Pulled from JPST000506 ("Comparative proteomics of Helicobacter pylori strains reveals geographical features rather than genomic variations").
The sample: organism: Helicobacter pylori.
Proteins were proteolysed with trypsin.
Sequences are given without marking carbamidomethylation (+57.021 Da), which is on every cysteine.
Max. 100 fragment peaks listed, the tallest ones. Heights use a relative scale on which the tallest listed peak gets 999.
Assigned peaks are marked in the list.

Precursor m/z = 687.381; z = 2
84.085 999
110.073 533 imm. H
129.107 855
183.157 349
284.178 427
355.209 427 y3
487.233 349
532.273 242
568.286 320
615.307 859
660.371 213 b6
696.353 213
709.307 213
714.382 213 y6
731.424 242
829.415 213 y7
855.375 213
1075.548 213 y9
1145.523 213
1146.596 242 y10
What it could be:
#1 KVAFVDVPYAHK - 90%
PTMs: none
Chemical formula: C66H100N16O16
Calculated monoisotopic mass: 1372.7503 Da
Bond coverage: 5 of 11
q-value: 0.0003